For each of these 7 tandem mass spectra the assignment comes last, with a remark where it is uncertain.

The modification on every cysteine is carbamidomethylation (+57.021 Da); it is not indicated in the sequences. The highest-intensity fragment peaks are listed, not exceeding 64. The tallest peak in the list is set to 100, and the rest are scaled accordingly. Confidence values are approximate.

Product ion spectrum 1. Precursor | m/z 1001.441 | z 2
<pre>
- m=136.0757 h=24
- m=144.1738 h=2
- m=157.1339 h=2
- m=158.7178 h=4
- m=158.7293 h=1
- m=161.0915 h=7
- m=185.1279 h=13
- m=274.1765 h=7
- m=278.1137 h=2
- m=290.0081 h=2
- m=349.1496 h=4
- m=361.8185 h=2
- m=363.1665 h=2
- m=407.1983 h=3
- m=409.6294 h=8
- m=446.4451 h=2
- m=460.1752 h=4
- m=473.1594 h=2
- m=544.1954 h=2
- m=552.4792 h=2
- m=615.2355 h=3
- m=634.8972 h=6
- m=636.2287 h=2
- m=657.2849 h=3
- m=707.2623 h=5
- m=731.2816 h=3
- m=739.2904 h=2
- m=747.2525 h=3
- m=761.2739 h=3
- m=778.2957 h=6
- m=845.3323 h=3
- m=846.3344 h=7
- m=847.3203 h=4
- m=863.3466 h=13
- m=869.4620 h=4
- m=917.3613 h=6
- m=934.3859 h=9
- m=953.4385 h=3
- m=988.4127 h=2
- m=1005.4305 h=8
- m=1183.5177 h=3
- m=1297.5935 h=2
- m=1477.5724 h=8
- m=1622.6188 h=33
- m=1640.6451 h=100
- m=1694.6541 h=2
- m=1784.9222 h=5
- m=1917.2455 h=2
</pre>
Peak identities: b5 460.1752, b7 +RD 731.2816, b8 +D 846.3344, b13-H2O 1477.5724, b13-H2O(2+) 739.2904
Hits: {"[-17.0265]-QSSSSRDDNM[+15.9949]FQIGKM[+15.9949]R": 0.60}

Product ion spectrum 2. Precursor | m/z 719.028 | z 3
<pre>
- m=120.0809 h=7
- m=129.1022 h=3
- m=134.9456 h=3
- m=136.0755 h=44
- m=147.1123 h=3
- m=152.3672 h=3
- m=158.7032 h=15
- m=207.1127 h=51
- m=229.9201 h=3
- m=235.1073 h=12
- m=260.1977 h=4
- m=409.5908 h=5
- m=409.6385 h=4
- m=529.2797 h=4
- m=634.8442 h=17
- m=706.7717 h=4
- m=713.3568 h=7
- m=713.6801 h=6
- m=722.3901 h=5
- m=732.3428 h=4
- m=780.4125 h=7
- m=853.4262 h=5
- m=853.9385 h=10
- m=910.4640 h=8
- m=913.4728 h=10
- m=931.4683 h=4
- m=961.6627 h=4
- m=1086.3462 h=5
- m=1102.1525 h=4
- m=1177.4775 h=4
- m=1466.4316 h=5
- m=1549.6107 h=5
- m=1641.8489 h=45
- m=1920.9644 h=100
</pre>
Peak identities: y1 +K 147.1123, y2 +I 260.1977, y13(2+) 722.3901, y15(2+) +FD 853.4262, y16(2+) +N 910.4640, y17 +T 1920.9644, b2 +AY 235.1073, y1-H2O 129.1022, b13-H2O(2+) 732.3428, a2 207.1127, prec-NH3(3+) 713.3568, Imm-F 120.0809, Imm-Y 136.0755
Hits: {"AYTNFDAERDALNIETAIK": 0.90}
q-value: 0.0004

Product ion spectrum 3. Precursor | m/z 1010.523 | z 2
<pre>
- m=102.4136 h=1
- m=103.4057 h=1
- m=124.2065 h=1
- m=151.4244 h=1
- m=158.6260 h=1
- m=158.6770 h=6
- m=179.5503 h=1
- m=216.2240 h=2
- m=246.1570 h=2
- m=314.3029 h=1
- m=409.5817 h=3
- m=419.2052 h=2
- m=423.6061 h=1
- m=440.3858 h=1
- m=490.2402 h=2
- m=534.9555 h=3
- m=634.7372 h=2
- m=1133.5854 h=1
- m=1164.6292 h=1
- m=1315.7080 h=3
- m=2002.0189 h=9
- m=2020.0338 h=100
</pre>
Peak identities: y2 +AR 246.1570, y13 1315.7080, b4 419.2052, b5 +A 490.2402, prec 2020.0338
Hits: {"[-17.0265]-QHLGATGGPGAQLGASFLQAR": 0.60}

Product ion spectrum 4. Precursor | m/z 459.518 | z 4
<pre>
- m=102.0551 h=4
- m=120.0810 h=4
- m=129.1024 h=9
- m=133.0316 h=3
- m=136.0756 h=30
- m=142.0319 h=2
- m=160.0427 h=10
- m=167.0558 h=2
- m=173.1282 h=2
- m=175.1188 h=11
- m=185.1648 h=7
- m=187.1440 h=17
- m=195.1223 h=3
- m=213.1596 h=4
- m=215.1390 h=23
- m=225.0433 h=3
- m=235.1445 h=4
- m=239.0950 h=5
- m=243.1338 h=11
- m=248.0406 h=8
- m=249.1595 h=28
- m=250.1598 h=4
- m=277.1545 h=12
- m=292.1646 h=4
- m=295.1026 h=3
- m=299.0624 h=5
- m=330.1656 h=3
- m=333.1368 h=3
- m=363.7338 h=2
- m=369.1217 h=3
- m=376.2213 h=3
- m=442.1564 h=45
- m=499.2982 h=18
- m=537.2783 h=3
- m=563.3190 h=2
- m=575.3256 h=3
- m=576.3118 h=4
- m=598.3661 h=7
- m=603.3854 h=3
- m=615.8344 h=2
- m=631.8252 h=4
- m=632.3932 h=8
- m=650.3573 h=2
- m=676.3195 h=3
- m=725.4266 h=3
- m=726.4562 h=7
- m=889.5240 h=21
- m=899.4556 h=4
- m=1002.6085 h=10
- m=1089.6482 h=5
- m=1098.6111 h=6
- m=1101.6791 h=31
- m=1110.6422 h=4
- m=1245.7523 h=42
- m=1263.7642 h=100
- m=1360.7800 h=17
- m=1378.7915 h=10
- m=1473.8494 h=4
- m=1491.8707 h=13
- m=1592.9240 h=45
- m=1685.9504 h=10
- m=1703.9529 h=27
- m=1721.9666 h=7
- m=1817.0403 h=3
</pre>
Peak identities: y1 +R 175.1188, y4 +PQV 499.2982, y5 +V 598.3661, y6 +K 726.4562, y6(2+) 363.7338, y7 +Y 889.5240, y8 +I 1002.6085, y9 +V 1101.6791, int(LYV) 376.2213, Imm-Y 136.0756
Hits: {"HYRLYVIYKVPQVR isolated at M+1": 0.90}

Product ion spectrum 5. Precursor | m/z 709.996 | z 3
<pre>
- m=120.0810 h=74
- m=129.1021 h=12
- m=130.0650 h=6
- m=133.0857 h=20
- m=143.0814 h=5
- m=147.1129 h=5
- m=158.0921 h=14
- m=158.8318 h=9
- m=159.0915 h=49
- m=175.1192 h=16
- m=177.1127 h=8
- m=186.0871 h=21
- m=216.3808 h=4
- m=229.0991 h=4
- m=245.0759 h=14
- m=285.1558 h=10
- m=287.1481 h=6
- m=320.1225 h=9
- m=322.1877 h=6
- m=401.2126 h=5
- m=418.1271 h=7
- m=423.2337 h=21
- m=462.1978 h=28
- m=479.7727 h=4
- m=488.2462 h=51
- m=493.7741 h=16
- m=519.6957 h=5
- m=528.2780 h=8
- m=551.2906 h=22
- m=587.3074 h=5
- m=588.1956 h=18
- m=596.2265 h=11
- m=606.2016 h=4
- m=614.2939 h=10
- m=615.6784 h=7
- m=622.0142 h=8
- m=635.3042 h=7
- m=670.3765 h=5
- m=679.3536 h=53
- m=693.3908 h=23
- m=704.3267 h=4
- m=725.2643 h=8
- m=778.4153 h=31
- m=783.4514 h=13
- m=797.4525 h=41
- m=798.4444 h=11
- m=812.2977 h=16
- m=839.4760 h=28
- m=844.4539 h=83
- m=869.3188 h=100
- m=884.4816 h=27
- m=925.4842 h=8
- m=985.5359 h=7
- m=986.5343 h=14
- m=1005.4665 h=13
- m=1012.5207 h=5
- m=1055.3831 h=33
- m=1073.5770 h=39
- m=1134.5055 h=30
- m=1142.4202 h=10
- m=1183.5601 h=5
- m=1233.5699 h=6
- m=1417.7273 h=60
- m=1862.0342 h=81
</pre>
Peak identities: y1 +R 175.1192, y4 +CCT 596.2265, y5 +E 725.2643, y6 +S 812.2977, y7 +G 869.3188, y8 +W 1055.3831, y9 +S 1142.4202, b8 839.4760, b9 +F 986.5343, b9(2+) 493.7741, b10 +S 1073.5770, y1-NH3 158.0921, y8-NH3(2+) 519.6957, b10-H2O(2+) 528.2780, prec-NH3(3+) 704.3267, Imm-F 120.0810, Imm-W 159.0915
Hits: {"ALRLDVGNFSWGSECCTR": 0.90}
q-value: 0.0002
Protein match: Small ribosomal subunit protein eS8 (RPS8, P62241)
Residues: 57-74
Taxon: Homo sapiens

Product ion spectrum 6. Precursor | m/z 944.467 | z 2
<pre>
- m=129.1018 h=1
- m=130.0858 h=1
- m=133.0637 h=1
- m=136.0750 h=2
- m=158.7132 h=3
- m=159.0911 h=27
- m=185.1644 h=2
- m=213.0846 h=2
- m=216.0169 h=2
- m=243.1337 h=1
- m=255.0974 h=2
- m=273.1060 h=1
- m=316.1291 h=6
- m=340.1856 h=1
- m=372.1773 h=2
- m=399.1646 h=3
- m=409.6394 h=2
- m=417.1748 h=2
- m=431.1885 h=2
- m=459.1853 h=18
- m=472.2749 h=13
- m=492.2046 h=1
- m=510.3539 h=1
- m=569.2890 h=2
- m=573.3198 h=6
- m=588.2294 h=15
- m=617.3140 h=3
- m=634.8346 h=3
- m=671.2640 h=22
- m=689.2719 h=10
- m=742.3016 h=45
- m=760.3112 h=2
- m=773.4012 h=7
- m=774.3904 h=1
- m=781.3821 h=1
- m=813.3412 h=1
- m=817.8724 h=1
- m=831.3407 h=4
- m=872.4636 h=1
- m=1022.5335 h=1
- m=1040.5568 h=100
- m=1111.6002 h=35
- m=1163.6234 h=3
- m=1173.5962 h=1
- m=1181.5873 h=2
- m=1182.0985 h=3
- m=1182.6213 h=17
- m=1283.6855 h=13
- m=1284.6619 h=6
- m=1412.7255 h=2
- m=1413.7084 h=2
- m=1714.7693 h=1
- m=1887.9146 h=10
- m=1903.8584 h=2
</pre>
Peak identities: b9 1040.5568, b10 +A 1111.6002, b12 +WD 1412.7255, y6-NH3 760.3112, y7-NH3 831.3407, b9-H2O 1022.5335, Imm-W 159.0911
Hits: {"KVLKNMNDPAWDETNL": 0.60}

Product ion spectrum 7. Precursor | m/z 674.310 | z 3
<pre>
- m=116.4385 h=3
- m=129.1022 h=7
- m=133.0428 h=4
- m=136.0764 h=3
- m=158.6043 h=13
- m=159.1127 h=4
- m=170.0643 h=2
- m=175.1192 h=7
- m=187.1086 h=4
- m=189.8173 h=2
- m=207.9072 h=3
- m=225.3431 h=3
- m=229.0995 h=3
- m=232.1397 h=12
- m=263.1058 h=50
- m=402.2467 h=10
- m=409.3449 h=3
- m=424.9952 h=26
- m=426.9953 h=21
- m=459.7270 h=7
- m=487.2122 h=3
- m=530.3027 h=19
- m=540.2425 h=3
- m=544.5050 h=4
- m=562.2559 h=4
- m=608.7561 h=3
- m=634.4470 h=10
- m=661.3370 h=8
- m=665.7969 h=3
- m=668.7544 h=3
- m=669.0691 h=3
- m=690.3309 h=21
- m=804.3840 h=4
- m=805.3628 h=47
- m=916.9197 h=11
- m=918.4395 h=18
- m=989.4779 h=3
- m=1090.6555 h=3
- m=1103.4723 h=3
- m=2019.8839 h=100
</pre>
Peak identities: y1 +R 175.1192, y2 +G 232.1397, y4 +GI 402.2467, y6 +GA 530.3027, y7 +C 690.3309, y8 +D 805.3628, y9 +L 918.4395, y9(2+) 459.7270, y10 +A 989.4779, b11 1103.4723, Imm-C(cam) 133.0428
Hits: {"EGPNKTGTSCALDCGAGIGR": 0.90}
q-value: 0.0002
Protein match: N-terminal Xaa-Pro-Lys N-methyltransferase 1 (NTMT1, Q9BV86)
Residues: 55-74
Taxon: Homo sapiens

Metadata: Sample source (organism): Homo sapiens. Peptides were produced with trypsin as the protease. The instrument was Q Exactive Plus. Peaks come from MaxQuant's processed lists, in which most multiply charged fragments are given as 1+.